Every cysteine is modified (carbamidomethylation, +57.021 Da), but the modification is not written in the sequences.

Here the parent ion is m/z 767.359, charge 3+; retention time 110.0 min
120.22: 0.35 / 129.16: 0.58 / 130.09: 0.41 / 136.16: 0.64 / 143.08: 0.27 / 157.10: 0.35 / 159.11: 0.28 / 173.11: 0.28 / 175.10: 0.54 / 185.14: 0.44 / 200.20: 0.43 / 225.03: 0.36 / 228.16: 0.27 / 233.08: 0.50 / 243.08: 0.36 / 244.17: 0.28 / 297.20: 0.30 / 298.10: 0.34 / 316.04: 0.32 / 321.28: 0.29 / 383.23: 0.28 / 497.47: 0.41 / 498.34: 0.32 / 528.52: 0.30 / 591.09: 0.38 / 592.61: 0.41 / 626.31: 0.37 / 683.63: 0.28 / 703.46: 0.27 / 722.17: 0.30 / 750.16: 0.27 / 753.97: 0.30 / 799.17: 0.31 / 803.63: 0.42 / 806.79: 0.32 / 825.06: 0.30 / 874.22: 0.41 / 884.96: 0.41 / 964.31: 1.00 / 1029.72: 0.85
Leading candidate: NQMSAYVELQEREFAAEER - probable, 90%
Molecular formula: C97H150N28O35S
Theoretical neutral mass: 2299.0539 Da
Matched intensity: 36%
Backbone bonds with an ion: 7 of 18
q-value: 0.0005
Protein match: Isocitrate lyase (icl, I7G4E1)
Location: 368-386
Species: Mycolicibacterium smegmatis
Observed mass: 2299.055 Da
Order not fixed by the main ion series: N1-Q2, S4-A5, E8-E13, F14-E18
Ion assignments:
mz,ion
964.31,y16++
1029.72,y17++
136.16,imm. Y
175.10,y1
803.63,y13++
884.96,y14++
243.08,b2
120.22,imm. F
157.10,y1-H2O
722.17,y6
753.97,y12++

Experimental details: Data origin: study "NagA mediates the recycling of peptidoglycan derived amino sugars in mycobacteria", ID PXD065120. In terms of species, the sample is from Mycolicibacterium smegmatis. Sample conditions: material: whole cells; medium: Middlebrook 7H9; time: mid-exponential phase (OD600 0.8); genotype: wild type. The digesting enzyme was trypsin. For these measurements the instrument was Orbitrap Fusion. Fragment tolerance: 0.5 m/z.